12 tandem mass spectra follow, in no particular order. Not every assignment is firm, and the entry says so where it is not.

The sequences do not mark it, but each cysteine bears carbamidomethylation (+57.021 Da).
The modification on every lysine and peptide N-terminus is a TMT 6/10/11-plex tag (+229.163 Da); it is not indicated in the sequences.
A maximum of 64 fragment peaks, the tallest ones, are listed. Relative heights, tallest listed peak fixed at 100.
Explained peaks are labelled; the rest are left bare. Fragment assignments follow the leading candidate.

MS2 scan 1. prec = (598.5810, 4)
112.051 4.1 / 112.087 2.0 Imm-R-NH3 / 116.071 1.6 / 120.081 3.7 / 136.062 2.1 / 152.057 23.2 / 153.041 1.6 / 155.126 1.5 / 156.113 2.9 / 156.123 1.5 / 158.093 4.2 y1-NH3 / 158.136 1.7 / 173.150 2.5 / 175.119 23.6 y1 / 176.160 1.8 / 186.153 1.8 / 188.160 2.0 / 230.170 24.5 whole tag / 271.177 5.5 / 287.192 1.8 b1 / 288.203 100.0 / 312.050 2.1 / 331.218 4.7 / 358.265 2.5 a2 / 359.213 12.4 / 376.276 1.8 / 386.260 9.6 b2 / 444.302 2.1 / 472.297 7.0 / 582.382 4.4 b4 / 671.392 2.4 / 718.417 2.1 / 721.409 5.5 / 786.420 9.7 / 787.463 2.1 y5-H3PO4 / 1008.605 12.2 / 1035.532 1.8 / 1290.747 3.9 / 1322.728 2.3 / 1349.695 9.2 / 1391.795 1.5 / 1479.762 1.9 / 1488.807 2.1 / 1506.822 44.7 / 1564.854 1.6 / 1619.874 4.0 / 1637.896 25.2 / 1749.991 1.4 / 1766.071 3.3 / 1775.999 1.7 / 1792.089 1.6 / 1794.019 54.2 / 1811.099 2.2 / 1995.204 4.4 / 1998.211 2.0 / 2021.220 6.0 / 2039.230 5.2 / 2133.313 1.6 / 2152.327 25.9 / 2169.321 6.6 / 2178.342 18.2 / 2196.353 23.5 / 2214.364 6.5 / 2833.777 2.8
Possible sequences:
#1 GVPVISVKTS(ph)GS(ph)KER	long shot, 30%
#2 GVPVIS(ph)VKTSGS(ph)KER	long shot, 20%
#3 GVPVISVKT(ph)SGS(ph)KER	long shot, 15%
#4 GVPVIS(ph)VKTS(ph)GSKER	long shot, 10%
Observed mass: 2390.295 Da

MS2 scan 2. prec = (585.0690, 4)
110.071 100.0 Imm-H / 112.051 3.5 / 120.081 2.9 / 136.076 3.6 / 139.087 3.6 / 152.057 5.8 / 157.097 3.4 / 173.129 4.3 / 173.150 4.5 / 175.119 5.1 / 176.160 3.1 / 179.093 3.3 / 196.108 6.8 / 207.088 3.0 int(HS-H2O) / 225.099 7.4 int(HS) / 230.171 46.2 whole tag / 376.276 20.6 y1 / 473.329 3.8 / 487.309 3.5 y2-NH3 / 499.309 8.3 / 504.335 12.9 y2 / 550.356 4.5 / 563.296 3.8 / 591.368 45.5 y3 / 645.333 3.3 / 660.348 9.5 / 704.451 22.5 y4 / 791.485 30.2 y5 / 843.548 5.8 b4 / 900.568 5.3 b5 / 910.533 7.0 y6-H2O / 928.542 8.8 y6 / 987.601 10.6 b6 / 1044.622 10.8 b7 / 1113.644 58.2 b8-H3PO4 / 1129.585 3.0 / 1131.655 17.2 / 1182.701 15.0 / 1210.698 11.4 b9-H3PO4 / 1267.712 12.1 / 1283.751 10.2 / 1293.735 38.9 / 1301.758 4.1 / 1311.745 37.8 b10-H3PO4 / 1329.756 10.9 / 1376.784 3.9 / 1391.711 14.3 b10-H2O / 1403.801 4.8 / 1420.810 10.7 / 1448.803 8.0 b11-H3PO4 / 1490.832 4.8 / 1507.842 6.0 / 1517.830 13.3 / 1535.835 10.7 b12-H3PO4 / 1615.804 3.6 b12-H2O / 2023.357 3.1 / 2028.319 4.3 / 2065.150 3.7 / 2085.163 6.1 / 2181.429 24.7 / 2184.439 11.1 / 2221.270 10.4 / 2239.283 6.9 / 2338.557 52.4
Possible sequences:
#1 GAQKGSGS(ph)PTHSLSQK	likely, 80%
#2 GAQKGSGSPT(ph)HSLSQK	long shot, 15%
Protein's organism: Homo sapiens | Observed mass: 2336.247 Da

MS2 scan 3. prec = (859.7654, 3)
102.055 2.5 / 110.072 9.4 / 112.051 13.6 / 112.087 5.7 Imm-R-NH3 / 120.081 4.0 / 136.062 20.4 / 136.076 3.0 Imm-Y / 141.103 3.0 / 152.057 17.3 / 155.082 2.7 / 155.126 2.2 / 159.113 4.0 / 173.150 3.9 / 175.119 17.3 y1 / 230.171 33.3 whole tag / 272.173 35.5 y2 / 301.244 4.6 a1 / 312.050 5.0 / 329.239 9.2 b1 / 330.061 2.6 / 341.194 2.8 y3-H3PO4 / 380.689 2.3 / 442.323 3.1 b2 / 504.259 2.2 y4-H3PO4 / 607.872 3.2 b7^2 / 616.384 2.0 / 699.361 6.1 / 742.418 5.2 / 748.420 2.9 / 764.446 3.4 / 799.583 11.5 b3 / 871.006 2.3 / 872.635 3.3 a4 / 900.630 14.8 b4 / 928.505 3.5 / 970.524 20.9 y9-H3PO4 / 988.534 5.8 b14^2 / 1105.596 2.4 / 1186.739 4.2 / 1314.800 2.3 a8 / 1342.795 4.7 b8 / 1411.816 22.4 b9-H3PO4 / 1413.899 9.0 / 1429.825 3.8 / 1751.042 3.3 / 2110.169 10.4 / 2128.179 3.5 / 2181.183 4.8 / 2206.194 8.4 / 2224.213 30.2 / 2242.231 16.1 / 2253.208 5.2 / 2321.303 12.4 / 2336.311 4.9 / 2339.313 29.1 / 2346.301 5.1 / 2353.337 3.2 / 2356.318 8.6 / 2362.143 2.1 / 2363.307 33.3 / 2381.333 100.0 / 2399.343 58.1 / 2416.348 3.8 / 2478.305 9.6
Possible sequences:
#1 VLKTPGCQS(ph)PGVGRYS(ph)PR	near certain, 99%
Chemical formula: C100[13C]8H181N29[15N]2O35P2S | Calculated mass: 2576.2741 Da | Precursor error: +0.1 ppm | Cleavages seen: 9 of 17 | Protein's organism: Homo sapiens | Observed mass: 2576.274 Da | Residues whose order the peaks leave open: P5-C7, S9-R14, Y15-S16

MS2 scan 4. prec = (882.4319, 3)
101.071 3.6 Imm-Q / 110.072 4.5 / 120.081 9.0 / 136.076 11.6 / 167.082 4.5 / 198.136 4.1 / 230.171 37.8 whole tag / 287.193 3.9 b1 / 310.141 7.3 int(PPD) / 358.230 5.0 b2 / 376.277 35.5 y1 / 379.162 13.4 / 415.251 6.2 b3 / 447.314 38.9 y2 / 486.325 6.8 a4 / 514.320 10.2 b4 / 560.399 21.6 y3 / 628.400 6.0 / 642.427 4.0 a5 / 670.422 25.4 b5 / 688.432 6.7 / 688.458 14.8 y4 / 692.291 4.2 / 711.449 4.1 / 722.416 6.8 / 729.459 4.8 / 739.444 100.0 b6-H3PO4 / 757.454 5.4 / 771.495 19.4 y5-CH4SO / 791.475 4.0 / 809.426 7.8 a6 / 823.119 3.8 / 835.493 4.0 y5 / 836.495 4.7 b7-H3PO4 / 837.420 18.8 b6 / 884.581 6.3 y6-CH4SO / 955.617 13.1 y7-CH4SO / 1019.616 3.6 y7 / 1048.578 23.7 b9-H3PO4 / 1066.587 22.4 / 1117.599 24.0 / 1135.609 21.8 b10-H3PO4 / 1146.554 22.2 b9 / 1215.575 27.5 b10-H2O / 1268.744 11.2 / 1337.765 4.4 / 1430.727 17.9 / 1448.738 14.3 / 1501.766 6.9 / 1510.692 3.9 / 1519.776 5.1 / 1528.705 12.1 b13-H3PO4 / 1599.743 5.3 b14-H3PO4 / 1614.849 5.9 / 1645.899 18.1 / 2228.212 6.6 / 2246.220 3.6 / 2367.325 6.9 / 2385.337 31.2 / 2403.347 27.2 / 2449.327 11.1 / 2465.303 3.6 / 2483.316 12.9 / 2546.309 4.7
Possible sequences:
#1 GAGVRS(ph)PPDSPT(ph)DALM(ox)QLAK	toss-up, 50%
#2 GAGVRS(ph)PPDS(ph)PTDALM(ox)QLAK	long shot, 35%
#3 GAGVRSPPDS(ph)PT(ph)DALM(ox)QLAK	long shot, 10%
Protein's organism: Homo sapiens | Observed mass: 2644.274 Da

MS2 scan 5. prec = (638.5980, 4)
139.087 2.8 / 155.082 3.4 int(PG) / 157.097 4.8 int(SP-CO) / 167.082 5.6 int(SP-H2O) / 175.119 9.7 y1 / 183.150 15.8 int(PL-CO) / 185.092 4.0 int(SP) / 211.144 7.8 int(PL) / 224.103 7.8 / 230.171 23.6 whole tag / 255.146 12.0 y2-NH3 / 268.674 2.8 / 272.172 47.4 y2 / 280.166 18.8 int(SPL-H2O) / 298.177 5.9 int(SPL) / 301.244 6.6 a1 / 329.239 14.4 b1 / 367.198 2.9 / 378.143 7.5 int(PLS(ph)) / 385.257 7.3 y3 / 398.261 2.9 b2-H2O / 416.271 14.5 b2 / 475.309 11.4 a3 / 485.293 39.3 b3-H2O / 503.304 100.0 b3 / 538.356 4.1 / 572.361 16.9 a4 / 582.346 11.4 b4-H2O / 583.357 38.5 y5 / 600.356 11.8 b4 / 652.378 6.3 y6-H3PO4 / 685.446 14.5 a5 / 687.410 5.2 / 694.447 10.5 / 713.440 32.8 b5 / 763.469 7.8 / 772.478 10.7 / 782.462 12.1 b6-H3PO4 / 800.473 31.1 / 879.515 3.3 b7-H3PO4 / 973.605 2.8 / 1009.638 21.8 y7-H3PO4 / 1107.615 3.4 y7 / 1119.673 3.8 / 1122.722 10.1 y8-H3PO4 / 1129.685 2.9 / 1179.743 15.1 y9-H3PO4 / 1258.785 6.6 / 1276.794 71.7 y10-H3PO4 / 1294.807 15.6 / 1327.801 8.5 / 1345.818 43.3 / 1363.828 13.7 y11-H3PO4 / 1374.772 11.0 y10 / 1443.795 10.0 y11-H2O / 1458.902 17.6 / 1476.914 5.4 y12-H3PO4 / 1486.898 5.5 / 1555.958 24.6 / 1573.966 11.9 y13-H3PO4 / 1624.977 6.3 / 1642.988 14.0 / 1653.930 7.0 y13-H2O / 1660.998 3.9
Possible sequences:
#1 VSSPLS(ph)PLSPGIKS(ph)PTIPR	likely, 70%
#2 VSSPLSPLS(ph)PGIKS(ph)PTIPR	long shot, 30%
Protein's organism: Homo sapiens | Observed mass: 2550.363 Da

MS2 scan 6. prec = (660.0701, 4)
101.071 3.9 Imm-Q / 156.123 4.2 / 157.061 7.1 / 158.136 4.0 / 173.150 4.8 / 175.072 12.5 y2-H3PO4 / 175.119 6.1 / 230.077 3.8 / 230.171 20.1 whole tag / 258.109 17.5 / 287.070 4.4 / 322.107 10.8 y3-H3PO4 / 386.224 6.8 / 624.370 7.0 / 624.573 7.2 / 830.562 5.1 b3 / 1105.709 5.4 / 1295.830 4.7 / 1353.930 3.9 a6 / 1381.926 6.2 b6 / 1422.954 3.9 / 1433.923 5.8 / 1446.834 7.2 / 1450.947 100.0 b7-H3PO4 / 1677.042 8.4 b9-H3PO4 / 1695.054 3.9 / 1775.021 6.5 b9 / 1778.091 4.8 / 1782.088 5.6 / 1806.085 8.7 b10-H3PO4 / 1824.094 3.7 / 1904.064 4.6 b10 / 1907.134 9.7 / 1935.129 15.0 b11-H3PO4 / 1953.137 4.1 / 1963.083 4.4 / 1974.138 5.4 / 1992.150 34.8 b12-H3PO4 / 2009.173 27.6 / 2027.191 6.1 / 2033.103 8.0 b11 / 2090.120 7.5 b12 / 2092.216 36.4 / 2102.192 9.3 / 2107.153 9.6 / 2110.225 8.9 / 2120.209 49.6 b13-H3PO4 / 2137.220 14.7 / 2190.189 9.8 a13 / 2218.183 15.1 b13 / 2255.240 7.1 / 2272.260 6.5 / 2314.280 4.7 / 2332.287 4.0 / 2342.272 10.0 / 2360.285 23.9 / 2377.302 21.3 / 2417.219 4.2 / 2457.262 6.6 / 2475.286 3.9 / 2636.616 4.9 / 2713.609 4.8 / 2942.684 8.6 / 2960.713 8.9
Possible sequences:
#1 SKRPPKS(ph)PEEEGQM(ox)SS(ph)	likely, 70%
#2 SKRPPKS(ph)PEEEGQM(ox)S(ph)S	long shot, 25%
Protein's organism: Homo sapiens | Observed mass: 2636.251 Da

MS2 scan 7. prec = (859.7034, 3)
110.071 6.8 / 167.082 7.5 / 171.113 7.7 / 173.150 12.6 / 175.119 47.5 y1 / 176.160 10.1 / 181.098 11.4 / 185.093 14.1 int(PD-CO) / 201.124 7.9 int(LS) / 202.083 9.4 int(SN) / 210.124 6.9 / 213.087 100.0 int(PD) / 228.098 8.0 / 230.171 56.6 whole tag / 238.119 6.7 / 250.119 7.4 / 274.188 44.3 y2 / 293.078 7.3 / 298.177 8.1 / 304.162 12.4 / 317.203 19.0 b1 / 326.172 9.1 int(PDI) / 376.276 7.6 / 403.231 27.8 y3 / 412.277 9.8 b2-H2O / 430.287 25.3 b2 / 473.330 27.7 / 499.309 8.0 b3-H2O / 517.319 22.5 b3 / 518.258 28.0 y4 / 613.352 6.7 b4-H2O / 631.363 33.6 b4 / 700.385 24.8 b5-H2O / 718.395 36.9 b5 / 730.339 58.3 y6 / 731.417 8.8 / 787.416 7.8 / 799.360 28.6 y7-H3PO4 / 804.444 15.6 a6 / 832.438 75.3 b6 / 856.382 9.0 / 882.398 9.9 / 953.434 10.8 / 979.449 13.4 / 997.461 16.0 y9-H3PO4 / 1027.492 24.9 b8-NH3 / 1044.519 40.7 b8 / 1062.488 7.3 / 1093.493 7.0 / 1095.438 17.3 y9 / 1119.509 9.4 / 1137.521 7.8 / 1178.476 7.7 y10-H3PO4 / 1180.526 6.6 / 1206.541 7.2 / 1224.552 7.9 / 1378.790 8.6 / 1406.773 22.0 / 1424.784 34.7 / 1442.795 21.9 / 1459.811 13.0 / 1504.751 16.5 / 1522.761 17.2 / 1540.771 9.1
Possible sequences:
#1 SLSNSNPDISGT(ph)PTS(ph)PDDEVR	very likely, 90%
#2 SLSNSNPDIS(ph)GTPTS(ph)PDDEVR	long shot, 5%
Chemical formula: C96[13C]4H164N27[15N]O47P2 | Calculated mass: 2576.0883 Da | Precursor error: +0.0 ppm | Cleavages seen: 13 of 20 | Protein's organism: Homo sapiens | Observed mass: 2576.088 Da | Residues whose order the peaks leave open: P7-D8, I9-T12, P13-S15, P16-D17

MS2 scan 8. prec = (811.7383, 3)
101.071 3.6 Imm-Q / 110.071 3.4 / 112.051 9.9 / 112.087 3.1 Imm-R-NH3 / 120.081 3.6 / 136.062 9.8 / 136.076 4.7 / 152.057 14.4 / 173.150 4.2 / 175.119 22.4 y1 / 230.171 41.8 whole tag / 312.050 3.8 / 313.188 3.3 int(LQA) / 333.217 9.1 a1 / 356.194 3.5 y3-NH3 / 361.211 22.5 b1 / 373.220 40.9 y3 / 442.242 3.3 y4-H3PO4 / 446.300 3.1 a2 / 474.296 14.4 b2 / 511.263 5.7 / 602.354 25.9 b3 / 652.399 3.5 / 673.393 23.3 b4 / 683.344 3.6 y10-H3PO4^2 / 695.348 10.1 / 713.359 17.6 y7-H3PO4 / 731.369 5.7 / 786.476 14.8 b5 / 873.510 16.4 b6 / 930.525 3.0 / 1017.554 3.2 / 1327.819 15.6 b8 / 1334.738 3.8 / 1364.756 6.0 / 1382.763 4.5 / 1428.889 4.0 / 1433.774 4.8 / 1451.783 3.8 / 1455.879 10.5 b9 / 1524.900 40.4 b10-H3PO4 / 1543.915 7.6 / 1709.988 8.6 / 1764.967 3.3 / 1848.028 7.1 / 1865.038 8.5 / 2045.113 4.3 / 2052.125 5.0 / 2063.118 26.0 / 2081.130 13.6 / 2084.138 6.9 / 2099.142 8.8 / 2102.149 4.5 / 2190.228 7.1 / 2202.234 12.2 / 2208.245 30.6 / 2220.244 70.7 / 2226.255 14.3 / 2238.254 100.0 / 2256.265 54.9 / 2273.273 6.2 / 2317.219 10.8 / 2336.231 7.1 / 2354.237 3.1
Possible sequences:
#1 MLQAISPKQS(ph)PSSS(ph)PTR	very likely, 85%
#2 MLQAISPKQS(ph)PS(ph)SSPTR	long shot, 5%
Chemical formula: C92[13C]8H173N25[15N]2O36P2S | Calculated mass: 2432.1942 Da | Precursor error: -0.4 ppm | Cleavages seen: 10 of 16 | Protein's organism: Homo sapiens | Observed mass: 2432.193 Da | Residues whose order the peaks leave open: P7-K8, S10-S14, P15-T16

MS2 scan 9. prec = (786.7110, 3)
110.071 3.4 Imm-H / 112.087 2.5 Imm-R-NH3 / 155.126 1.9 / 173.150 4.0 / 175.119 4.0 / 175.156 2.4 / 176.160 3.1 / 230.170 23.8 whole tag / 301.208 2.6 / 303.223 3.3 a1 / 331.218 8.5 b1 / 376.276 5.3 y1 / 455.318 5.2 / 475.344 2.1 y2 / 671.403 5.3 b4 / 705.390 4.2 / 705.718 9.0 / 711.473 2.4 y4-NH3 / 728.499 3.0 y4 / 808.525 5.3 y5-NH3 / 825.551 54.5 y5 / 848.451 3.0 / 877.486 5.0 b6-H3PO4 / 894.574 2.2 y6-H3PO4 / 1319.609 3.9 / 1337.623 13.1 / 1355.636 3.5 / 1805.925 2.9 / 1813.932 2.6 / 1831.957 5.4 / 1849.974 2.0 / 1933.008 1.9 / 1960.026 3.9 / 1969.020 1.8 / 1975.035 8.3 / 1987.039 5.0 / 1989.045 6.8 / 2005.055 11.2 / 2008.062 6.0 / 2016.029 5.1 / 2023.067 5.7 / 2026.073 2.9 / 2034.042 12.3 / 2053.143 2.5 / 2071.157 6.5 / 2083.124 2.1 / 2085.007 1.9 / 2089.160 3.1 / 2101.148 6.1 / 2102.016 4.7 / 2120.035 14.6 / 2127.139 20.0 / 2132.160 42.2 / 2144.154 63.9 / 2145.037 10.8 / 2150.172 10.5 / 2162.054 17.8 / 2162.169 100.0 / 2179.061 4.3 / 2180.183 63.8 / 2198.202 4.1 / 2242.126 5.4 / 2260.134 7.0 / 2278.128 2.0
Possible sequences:
#1 TPSRHS(ph)CSGSS(ph)PPRVK	toss-up, 40%
#2 TPSRHSCS(ph)GSS(ph)PPRVK	long shot, 25%
#3 TPSRHSCSGS(ph)S(ph)PPRVK	long shot, 20%
Protein's organism: Homo sapiens | Observed mass: 2357.111 Da

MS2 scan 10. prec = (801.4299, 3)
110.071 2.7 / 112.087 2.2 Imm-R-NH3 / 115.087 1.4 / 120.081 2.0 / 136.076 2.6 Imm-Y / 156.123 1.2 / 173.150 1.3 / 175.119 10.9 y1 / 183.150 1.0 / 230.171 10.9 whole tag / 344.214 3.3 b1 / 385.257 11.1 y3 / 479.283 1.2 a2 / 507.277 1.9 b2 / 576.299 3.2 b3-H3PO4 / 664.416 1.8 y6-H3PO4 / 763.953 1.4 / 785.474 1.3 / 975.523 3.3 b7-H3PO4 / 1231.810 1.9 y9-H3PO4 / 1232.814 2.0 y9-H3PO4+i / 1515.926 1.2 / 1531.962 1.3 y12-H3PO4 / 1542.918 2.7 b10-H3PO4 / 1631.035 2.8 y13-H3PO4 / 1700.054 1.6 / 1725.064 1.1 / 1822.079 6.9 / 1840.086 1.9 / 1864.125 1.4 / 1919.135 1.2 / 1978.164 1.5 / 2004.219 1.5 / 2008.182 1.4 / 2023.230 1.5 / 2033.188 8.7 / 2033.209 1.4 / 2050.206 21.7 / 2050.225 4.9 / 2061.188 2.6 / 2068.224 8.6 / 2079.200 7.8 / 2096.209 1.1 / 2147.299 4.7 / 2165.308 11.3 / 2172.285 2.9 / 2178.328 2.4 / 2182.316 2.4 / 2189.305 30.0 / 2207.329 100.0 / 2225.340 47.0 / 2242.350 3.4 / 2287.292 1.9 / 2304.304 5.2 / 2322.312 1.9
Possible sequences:
#1 NYS(ph)VGSRPLKPLS(ph)PLR	very likely, 90%
Chemical formula: C96[13C]8H176N26[15N]2O32P2 | Calculated mass: 2401.2690 Da | Precursor error: -0.5 ppm | Cleavages seen: 4 of 15 | Protein's organism: Homo sapiens | Observed mass: 2401.268 Da | Residues whose order the peaks leave open: S3-S13, P14-L15

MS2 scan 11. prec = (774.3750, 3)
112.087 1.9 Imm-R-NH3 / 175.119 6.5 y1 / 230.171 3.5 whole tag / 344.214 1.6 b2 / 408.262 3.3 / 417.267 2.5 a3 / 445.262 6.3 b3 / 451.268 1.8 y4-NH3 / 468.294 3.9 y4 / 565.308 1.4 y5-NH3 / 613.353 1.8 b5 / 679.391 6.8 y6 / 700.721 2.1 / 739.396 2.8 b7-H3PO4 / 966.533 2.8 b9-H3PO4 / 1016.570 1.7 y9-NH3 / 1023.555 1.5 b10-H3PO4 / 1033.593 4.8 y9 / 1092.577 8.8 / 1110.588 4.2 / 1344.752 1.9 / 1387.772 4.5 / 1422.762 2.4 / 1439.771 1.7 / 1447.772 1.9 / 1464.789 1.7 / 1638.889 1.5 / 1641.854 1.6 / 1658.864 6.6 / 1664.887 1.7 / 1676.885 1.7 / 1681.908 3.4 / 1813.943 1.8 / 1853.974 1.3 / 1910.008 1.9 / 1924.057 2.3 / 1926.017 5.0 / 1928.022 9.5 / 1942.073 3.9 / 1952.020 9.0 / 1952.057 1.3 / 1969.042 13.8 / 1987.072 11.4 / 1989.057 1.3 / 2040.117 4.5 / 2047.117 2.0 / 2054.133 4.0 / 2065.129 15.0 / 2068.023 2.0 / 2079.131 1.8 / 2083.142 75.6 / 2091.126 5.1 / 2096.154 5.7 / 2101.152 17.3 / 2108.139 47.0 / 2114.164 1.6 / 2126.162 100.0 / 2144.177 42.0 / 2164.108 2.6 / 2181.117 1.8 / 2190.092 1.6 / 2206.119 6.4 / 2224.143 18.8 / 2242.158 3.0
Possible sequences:
#1 GGTPAGS(ph)ARGS(ph)PTRPNPPVR	very likely, 90%
Chemical formula: C88[13C]4H156N31[15N]O34P2 | Calculated mass: 2320.1041 Da | Precursor error: -0.4 ppm | Cleavages seen: 7 of 19 | Protein's organism: Homo sapiens | Observed mass: 2320.103 Da | Residues whose order the peaks leave open: G1-G2, P4-A5, G6-S11, P12-R14, P15-N16, P17-V19

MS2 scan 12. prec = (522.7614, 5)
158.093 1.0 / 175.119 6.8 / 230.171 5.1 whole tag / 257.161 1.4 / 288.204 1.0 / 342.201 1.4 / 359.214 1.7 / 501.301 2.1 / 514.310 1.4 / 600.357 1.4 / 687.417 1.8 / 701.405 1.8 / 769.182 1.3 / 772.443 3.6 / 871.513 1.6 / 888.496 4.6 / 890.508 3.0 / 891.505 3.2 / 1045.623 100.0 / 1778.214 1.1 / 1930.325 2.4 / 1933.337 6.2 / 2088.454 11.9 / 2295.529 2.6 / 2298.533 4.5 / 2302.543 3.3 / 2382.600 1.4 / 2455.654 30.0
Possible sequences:
#1 AKAPKPKAAKPK	toss-up, 60%
Observed mass: 2608.771 Da

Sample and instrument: Biological source: Homo sapiens. Cleaved with trypsin. The instrument was Q Exactive HF-X. Fragments with a clear isotope pattern were recalculated as singly charged ions.